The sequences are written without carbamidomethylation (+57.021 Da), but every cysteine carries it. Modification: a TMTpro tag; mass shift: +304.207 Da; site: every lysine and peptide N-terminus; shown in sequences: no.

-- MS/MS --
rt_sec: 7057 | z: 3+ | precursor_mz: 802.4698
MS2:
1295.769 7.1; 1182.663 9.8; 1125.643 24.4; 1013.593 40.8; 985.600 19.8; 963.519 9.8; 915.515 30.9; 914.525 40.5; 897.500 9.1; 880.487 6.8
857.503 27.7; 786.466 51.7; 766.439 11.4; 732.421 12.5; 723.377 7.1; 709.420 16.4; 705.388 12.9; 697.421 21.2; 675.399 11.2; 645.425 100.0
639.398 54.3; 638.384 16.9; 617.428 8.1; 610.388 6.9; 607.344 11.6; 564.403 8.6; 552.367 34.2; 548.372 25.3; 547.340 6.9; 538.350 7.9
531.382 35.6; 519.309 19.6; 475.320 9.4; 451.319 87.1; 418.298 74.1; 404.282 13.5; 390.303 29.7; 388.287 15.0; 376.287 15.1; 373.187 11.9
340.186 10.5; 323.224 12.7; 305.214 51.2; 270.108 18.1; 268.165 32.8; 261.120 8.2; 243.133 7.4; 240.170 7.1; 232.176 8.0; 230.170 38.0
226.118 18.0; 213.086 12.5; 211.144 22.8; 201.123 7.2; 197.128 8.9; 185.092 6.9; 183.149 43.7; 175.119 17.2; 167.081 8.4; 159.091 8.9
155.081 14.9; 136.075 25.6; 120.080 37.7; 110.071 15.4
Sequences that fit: {"ILNPDGVPLGPLEFSTK": "almost certain, 99%"}
Molecular formula: C99[13C]14H183N21[15N]4O31
Monoisotopic mass: 2404.3863 Da
Precursor error: +0.5 ppm
From protein: Serine/threonine-protein kinase VRK2 (Vrk2, Q8BN21)
Protein's organism: Mus musculus
Order not fixed by the main ion series: P4-D5, P8-L9, P11-L12
Labelled peaks: {"imm. F": 120.080, "int(GP)": 155.081, "int(PL-CO)": 183.149, "int(PD-CO)": 185.092, "int(VP)": 197.128, "int(PL)": 211.144, "int(PD)": 213.086, "int(LE)": 243.133, "int(PLG)": 268.165, "int(PDG)": 270.108, "intact tag": 305.214, "int(PLE)": 340.186, "a1": 390.303, "b1": 418.298, "y1": 451.319, "b2": 531.382, "y2": 552.367, "int(PLGPLE)": 607.344, "a3": 617.428, "y3": 639.398, "b3": 645.425, "y12-NH3++": 766.439, "y4": 786.466, "b5": 857.503, "b6-NH3": 897.500, "b6": 914.525, "y5": 915.515, "a7": 985.600, "b7": 1013.593, "y7": 1125.643, "y8": 1182.663}

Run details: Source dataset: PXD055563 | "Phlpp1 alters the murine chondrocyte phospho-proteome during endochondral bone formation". Sample origin: Mus musculus. The digestion used trypsin. Measured on Orbitrap Fusion Lumos.